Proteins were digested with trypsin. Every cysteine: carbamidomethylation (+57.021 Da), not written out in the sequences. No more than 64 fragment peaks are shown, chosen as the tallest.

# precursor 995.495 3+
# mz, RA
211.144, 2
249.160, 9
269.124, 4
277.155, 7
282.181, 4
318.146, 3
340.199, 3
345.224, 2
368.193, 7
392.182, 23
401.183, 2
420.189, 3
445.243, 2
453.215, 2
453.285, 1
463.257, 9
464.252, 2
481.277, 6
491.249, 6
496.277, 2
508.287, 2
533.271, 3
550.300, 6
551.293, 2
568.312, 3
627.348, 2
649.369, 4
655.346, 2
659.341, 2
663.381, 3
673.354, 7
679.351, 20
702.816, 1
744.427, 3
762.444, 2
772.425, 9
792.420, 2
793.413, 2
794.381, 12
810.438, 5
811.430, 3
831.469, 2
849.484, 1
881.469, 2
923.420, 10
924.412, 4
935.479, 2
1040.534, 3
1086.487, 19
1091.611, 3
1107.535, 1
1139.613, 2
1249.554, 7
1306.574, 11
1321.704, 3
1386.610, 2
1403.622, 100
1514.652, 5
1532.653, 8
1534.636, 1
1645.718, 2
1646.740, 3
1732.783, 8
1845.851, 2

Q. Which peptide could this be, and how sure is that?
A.
1. YIDVPLAPGNVLSIEPGYYEDGNYGIR (confidence 98%)

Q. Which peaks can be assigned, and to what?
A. internal PL (211.144), a2 (249.160), internal PGN (269.124), b2 (277.155), internal PLA (282.181), internal PGY (318.146), y3 (345.224), internal PGNV (368.193), b3 (392.182), y8-H2O 2+ (453.215), a4 (463.257), internal PGNVL (481.277), b4 (491.249), y4 (508.287), internal PLAPGN (550.300), internal PGNVLS (568.312), y6 (679.351), a7 (744.427), b7 (772.425), y7 (794.381), y8 (923.420), b10 (1040.534), y9 (1086.487), b11 (1139.613), y10 (1249.554), y11 (1306.574), b13-H2O (1321.704), y12-NH3 (1386.610), y12 (1403.622), y13-H2O (1514.652), y13 (1532.653), y15 (1732.783), y16 (1845.851)